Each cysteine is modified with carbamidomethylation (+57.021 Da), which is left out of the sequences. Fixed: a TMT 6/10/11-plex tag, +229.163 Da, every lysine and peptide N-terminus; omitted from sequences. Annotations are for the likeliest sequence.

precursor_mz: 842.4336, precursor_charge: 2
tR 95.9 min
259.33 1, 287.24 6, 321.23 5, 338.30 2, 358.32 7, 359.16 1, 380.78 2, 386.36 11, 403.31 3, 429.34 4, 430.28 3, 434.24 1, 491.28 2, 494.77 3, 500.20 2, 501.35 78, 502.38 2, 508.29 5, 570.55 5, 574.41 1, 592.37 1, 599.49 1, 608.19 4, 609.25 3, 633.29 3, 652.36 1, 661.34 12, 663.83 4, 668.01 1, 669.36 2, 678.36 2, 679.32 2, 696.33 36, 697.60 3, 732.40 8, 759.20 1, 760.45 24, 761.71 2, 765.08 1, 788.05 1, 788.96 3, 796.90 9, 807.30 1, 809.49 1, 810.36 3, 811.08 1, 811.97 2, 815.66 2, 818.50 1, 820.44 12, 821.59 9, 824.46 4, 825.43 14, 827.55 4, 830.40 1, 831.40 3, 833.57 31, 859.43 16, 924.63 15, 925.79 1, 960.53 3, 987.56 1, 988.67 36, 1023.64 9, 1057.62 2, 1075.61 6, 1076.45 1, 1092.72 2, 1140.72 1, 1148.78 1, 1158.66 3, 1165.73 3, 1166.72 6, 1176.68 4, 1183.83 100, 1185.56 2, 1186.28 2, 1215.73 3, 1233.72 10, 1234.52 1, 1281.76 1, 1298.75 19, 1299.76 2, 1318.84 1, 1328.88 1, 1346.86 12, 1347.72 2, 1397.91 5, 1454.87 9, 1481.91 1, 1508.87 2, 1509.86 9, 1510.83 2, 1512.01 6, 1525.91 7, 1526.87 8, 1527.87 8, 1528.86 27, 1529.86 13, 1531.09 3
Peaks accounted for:
338.30: y2 +YR
508.29: y4 +GI
696.33: y6 +ST
825.43: y7 +E
924.63: y8 +V
1023.64: y9 +V
1183.83: y10 +C
1298.75: y11 +D
1397.91: y12 +V
287.24: b1 +G
386.36: b2 +V
501.35: b3 +D
661.34: b4 +C
760.45: b5 +V
859.43: b6 +V
988.67: b7 +E
1075.61: b8 +S
1176.68: b9 +T
1233.72: b10 +G
1346.86: b11 +I
1509.86: b12 +Y
321.23: y2-NH3
1165.73: y10-H2O
1166.72: y10-NH3
1158.66: b9-H2O
1215.73: b10-H2O
358.32: a2
633.29: a4
732.40: a5
960.53: a7
833.57: prec-H2O²⁺
502.38: b3 M+1
925.79: y8 M+1
1076.45: b8 M+1
1234.52: b10 M+1
1299.76: y11 M+1
1347.72: b11 M+1
1510.83: b12 M+1
Candidate peptides: {"GVDCVVESTGIYR": "99%"}
Calculated mass: 1682.8501 Da
Precursor error: +1.5 ppm
Share of listed intensity explained: 71%
Precursor neutral mass: 1682.853 Da

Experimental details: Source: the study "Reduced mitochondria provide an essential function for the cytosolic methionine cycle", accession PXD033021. The sample derives from Paratrimastix pyriformis. The sample: material: cells; tmt channels: differential centrifugation subcellular fractions (LOPIT). Proteolysis: trypsin. Measured on Orbitrap Fusion (CID). Fragment masses are of low resolution, good to about 0.5 m/z.